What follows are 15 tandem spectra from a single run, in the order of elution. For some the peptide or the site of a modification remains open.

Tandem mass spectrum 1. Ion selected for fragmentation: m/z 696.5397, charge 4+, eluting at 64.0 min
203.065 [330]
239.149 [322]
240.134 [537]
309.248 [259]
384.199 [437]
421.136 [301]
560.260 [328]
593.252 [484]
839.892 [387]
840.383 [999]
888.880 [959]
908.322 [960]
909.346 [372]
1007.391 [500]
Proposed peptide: KM(+15.99)EDSEDGVPTYC(+57.02)SNDM(+15.99)KPS(+79.97)PKR (prob. 0.35) or KM(+15.99)EDSEDGVPTYC(+57.02)S(+79.97)NDM(+15.99)KPSPKR (prob. 0.15) or KM(+15.99)EDSEDGVPT(+79.97)YC(+57.02)SNDM(+15.99)KPSPKR (prob. 0.05)
Too few site-determining ions to place the modification firmly.
Assignments under the best match: [(908.322, "b8"), (888.880, "y14^2"), (1007.391, "b9"), (839.892, "y14-H3PO4^2")]

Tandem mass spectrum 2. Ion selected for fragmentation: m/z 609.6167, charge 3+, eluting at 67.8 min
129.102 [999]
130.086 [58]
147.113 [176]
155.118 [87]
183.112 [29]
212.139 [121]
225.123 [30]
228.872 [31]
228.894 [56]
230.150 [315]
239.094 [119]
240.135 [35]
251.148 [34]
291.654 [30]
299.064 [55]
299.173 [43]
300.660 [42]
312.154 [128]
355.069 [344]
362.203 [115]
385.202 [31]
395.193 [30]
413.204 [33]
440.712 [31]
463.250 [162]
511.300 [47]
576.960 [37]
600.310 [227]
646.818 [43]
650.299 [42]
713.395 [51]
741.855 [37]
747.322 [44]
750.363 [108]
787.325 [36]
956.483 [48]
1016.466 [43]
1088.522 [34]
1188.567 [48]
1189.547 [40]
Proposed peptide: TKS(+79.97)IETMNEIHTSQK (prob. 0.85) or TKSIET(+79.97)MNEIHTSQK (prob. 0.10)
Too few site-determining ions to place the modification firmly.
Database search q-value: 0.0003
Assignments under the best match: [(129.102, "y1-H2O"), (230.150, "b2"), (600.310, "y5"), (147.113, "y1"), (463.250, "y4"), (212.139, "b2-H2O"), (362.203, "y3"), (750.363, "y13-H3PO4^2"), (130.086, "y1-NH3"), (713.395, "y6"), (956.483, "y8"), (1188.567, "y10"), (1016.466, "b9-H3PO4"), (299.173, "b3-H3PO4"), (650.299, "y11-H2O^2"), (300.660, "y5^2"), (576.960, "p-H3PO4^3"), (251.148, "internal IH"), (413.204, "y7-NH3^2"), (291.654, "y5-H2O^2")]

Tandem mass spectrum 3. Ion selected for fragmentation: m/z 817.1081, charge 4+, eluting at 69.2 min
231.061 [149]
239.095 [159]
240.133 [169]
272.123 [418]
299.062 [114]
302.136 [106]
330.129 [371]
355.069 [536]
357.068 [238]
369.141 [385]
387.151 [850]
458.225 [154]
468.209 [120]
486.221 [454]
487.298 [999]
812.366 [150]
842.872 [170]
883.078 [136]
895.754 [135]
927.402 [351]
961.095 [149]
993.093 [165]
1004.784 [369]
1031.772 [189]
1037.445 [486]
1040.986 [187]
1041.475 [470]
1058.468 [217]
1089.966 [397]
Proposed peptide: GVDDVEQSEKPEGIEEM(+15.99)QHYHASS(+79.97)PSKR (prob. 0.70) or GVDDVEQSEKPEGIEEM(+15.99)QHYHAS(+79.97)SPSKR (prob. 0.15)
Too few site-determining ions to place the modification firmly.
Assignments under the best match: [(487.298, "y4"), (387.151, "b4"), (486.221, "b5"), (272.123, "b3"), (1089.966, "y18^2"), (369.141, "b4-H2O"), (330.129, "internal VDD"), (927.402, "y23^3"), (1040.986, "y18-H3PO4^2"), (842.872, "y14-H3PO4^2"), (458.225, "a5"), (812.366, "y7"), (231.061, "internal DD"), (468.209, "b5-H2O")]

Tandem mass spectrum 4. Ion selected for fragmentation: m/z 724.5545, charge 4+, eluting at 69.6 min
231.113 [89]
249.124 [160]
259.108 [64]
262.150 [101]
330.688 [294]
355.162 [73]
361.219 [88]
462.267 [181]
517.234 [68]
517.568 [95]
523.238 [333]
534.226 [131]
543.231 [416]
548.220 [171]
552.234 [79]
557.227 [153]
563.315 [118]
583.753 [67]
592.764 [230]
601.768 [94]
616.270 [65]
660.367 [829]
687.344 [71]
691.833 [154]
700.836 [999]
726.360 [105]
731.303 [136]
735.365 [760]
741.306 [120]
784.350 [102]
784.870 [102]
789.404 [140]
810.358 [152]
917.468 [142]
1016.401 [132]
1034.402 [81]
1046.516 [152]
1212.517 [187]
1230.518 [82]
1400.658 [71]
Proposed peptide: EFDKNDSES(+79.97)PVPS(+79.97)EKEQEPTTVSR (prob. 0.70) or EFDKNDS(+79.97)ESPVPS(+79.97)EKEQEPTTVSR (prob. 0.20)
Too few site-determining ions to place the modification firmly.
Assignments under the best match: [(660.367, "y6"), (735.365, "y13-H3PO4^2"), (523.238, "y13^3"), (330.688, "y6^2"), (462.267, "y4"), (249.124, "a2"), (1046.516, "y9"), (917.468, "y8"), (789.404, "y7"), (731.303, "b6-H2O"), (563.315, "y5"), (784.350, "y13^2"), (262.150, "y2"), (361.219, "y3"), (1230.518, "b11-H3PO4"), (1034.402, "b9-H3PO4"), (355.162, "internal QEP"), (616.270, "b5-H2O"), (259.108, "b2-H2O")]

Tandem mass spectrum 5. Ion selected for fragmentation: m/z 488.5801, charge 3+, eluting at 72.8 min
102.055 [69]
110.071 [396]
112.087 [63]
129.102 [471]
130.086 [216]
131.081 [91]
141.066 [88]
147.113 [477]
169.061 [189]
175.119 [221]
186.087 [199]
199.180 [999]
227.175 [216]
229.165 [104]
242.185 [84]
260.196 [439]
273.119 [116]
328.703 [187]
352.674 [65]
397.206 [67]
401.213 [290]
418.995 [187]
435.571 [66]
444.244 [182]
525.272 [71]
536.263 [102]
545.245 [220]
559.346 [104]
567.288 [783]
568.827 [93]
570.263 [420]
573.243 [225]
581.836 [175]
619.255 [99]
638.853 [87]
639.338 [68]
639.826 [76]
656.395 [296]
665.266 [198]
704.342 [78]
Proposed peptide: ANSRPTT(+79.97)PGLEIK (prob. 0.65) or ANSRPT(+79.97)TPGLEIK (prob. 0.25) or ANS(+79.97)RPTTPGLEIK (prob. 0.05)
Too few site-determining ions to place the modification firmly.
Assignments under the best match: [(147.113, "y1"), (129.102, "y1-H2O"), (260.196, "y2"), (656.395, "y6"), (130.086, "y1-NH3"), (186.087, "b2"), (169.061, "b2-NH3"), (328.703, "y6^2"), (273.119, "b3"), (559.346, "y5"), (242.185, "y2-H2O"), (639.826, "y11^2"), (102.055, "imm E"), (397.206, "internal PGLE"), (112.087, "imm R-NH3")]

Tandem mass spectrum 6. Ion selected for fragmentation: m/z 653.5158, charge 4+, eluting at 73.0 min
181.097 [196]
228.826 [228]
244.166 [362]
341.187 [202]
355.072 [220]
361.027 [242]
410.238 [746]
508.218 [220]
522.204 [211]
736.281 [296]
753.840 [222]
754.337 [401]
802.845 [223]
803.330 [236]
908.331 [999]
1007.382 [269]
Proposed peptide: KM(+15.99)EDSEDGVPTYC(+57.02)SNDMKPS(+79.97)PK (prob. 0.60)
Assignments: [(908.331, "b8"), (410.238, "y4-H3PO4"), (754.337, "y13-H3PO4^2 iso1"), (244.166, "y2"), (736.281, "b6"), (753.840, "y13-H3PO4^2"), (508.218, "y4"), (522.204, "internal PTYC(+57.02)")]

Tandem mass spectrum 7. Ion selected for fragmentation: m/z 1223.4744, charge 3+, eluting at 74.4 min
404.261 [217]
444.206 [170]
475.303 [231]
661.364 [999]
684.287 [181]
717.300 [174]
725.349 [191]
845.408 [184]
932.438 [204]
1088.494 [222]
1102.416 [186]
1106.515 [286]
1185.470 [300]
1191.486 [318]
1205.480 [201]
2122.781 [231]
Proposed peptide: TLNDQETFC(+57.02)HEEEEDEDQTNSSS(+79.97)SDGEATKR (prob. 0.20) or TLNDQETFC(+57.02)HEEEEDEDQTNSSSS(+79.97)DGEATKR (prob. 0.15) or TLNDQETFC(+57.02)HEEEEDEDQTNSS(+79.97)SSDGEATKR (prob. 0.10) or TLNDQETFC(+57.02)HEEEEDEDQTNS(+79.97)SSSDGEATKR (prob. 0.05)
Too few site-determining ions to place the modification firmly.
Assignments under the best match: [(661.364, "y6"), (1106.515, "y11-H3PO4"), (475.303, "y4"), (404.261, "y3"), (932.438, "y9-H3PO4"), (845.408, "y8-H2O"), (684.287, "b6-NH3"), (444.206, "b4")]

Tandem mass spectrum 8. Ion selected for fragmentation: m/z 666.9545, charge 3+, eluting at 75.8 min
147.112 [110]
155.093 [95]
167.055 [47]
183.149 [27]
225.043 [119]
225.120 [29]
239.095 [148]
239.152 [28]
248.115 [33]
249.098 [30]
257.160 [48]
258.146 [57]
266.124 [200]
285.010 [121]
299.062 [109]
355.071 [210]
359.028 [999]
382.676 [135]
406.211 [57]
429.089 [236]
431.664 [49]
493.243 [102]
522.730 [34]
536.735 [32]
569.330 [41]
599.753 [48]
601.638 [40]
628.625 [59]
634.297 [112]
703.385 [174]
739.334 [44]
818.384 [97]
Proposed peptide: HQTGDRS(+79.97)PLGS(+79.97)PISMQK (prob. 0.90) or HQT(+79.97)GDRSPLGS(+79.97)PISMQK (prob. 0.05)
Too few site-determining ions to place the modification firmly.
Assignments under the best match: [(266.124, "b2"), (703.385, "y6"), (382.676, "b7-H3PO4^2"), (634.297, "p-H3PO4^3"), (147.112, "y1"), (493.243, "y4"), (818.384, "y15-H3PO4^2"), (406.211, "y3"), (258.146, "y2-NH3"), (431.664, "b7^2"), (257.160, "y2-H2O"), (599.753, "b11-H3PO4^2"), (248.115, "b2-H2O"), (536.735, "b9^2"), (249.098, "b2-NH3")]

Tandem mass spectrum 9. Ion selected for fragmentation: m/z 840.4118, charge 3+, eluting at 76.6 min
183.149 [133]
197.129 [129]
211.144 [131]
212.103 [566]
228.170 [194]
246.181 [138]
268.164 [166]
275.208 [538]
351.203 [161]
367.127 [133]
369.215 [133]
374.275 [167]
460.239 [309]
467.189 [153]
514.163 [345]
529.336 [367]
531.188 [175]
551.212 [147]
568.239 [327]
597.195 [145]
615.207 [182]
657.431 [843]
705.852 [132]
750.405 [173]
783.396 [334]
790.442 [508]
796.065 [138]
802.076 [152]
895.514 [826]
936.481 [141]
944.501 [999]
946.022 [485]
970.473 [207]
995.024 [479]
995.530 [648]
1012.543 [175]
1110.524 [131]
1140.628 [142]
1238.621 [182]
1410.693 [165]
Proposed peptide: DGPNM(+15.99)TPLPVATAGGGDKS(+79.97)PSVVKK (prob. 0.90)
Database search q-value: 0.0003
Assignments: [(944.501, "y19^2"), (657.431, "y6"), (895.514, "y19-H3PO4^2"), (995.530, "y20^2 iso1"), (212.103, "internal PN"), (275.208, "y2"), (790.442, "y17-H3PO4^2"), (946.022, "y20-H3PO4^2"), (995.024, "y20^2"), (514.163, "b5-NH3"), (568.239, "b6-CH4SO"), (228.170, "internal VK"), (615.207, "b6-NH3"), (1238.621, "y12"), (531.188, "b5"), (374.275, "y3"), (268.164, "internal PVA"), (1410.693, "y14"), (467.189, "b5-CH4SO"), (1140.628, "y12-H3PO4"), (183.149, "internal PL-CO"), (367.127, "b4-NH3"), (369.215, "internal PVAT"), (705.852, "y14^2"), (211.144, "internal PL"), (197.129, "internal PV")]

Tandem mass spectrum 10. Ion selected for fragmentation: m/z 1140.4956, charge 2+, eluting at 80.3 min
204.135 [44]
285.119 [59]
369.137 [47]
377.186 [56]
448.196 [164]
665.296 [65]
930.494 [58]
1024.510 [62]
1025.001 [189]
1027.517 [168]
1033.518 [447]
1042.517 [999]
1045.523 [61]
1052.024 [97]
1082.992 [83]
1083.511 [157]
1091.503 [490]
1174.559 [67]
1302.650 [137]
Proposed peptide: (+42.01)-S(+79.97)LSTNS(+79.97)SVKEDEAQRIEGK (prob. 0.15) or (+42.01)-S(+79.97)LS(+79.97)TNSSVKEDEAQRIEGK (prob. 0.15) or (+42.01)-S(+79.97)LSTNSS(+79.97)VKEDEAQRIEGK (prob. 0.10) or (+42.01)-S(+79.97)LST(+79.97)NSSVKEDEAQRIEGK (prob. 0.10)
Too few site-determining ions to place the modification firmly.
Assignments under the best match: [(1091.503, "p-H3PO4^2"), (1027.517, "y9-H2O"), (1302.650, "y11"), (1174.559, "y10"), (1045.523, "y9"), (930.494, "y8"), (204.135, "y2")]

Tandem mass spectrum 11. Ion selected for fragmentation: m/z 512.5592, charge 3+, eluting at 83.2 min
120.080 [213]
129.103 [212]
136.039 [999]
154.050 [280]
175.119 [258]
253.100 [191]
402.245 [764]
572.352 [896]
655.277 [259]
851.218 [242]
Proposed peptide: RSS(+79.97)S(+79.97)ASDLGIINR (prob. 0.15) or RS(+79.97)SS(+79.97)ASDLGIINR (prob. 0.15) or RS(+79.97)S(+79.97)SASDLGIINR (prob. 0.15) or RSS(+79.97)SAS(+79.97)DLGIINR (prob. 0.15)
Too few site-determining ions to place the modification firmly.
Assignments under the best match: [(572.352, "y5"), (402.245, "y3"), (175.119, "y1"), (851.218, "b7")]

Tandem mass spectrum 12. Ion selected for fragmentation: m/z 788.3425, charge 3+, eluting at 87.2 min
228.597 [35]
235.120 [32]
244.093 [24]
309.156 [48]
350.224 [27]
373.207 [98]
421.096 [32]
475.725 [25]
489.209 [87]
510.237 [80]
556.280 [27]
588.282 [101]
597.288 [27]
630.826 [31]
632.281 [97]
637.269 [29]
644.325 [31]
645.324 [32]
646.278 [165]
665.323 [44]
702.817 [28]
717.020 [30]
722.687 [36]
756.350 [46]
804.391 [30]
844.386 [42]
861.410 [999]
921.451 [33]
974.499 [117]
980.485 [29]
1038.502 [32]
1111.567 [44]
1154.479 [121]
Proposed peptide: GVST(+79.97)PHT(+79.97)PSEVHIPYNNPEK (prob. 0.25) or GVS(+79.97)TPHT(+79.97)PSEVHIPYNNPEK (prob. 0.10) or GVST(+79.97)PHTPS(+79.97)EVHIPYNNPEK (prob. 0.10) or GVSTPHT(+79.97)PS(+79.97)EVHIPYNNPEK (prob. 0.05)
Too few site-determining ions to place the modification firmly.
Assignments under the best match: [(861.410, "y7"), (646.278, "b12-H3PO4^2"), (1154.479, "b11-H3PO4"), (974.499, "y8"), (373.207, "y3"), (489.209, "internal PYNN"), (1111.567, "y9"), (844.386, "y7-NH3"), (235.120, "y4-H2O^2"), (702.817, "b13-H3PO4^2"), (556.280, "y9^2")]

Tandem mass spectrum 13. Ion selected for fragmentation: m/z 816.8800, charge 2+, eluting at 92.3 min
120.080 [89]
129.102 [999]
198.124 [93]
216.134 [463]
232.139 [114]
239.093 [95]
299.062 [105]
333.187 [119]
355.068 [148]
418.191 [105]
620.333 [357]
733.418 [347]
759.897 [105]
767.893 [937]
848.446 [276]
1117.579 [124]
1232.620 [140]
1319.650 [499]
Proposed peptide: SKSDSS(+79.97)LDISSLTGR (prob. 0.55) or SKSDS(+79.97)SLDISSLTGR (prob. 0.40)
Too few site-determining ions to place the modification firmly.
Assignments under the best match: [(767.893, "p-H3PO4^2"), (1319.650, "y13-H3PO4"), (216.134, "b2"), (620.333, "y6"), (733.418, "y7"), (848.446, "y8"), (1117.579, "y11-H3PO4"), (333.187, "y3"), (232.139, "y2"), (418.191, "b4"), (198.124, "b2-H2O")]

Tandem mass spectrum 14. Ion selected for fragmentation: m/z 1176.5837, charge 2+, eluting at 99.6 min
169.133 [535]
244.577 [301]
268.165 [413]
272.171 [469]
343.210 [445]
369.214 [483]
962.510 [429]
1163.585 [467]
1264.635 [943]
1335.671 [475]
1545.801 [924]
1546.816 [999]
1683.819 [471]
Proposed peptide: IAPVATSS(+79.97)PIATSNSQSFGIAPR (prob. 0.60) or IAPVAT(+79.97)SSPIATSNSQSFGIAPR (prob. 0.15) or IAPVATS(+79.97)SPIATSNSQSFGIAPR (prob. 0.15)
Too few site-determining ions to place the modification firmly.
Assignments under the best match: [(1546.816, "y15 iso1"), (1264.635, "y12"), (1545.801, "y15"), (369.214, "internal PVAT"), (1335.671, "y13"), (272.171, "y2"), (1163.585, "y11"), (343.210, "y3"), (962.510, "y9"), (268.165, "internal APV")]

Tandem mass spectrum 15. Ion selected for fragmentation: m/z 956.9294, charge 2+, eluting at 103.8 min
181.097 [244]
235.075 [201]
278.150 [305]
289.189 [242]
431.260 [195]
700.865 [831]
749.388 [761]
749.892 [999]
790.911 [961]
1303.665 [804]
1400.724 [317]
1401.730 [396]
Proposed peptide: SM(+15.99)T(+79.97)PPPFETAAANAAAAAK (prob. 0.90)
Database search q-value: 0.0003
Assignments: [(749.892, "y16^2 iso1"), (790.911, "y17-H3PO4^2"), (700.865, "y15^2"), (1303.665, "y14"), (749.388, "y16^2"), (1401.730, "y15 iso1"), (1400.724, "y15"), (289.189, "y3"), (235.075, "b2"), (431.260, "y5")]

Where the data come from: The sample was taken from Caenorhabditis elegans. Sample conditions: material: whole animals, neuronal proteins labelled by TurboID; genotype: pan-neuronal pkc-1(A160E) gain of function; pan-neuronal TurboID; time: young adult; extract: streptavidin-enriched proteins, phosphopeptides. Proteolysis: trypsin. Measured on Q Exactive HF (HCD).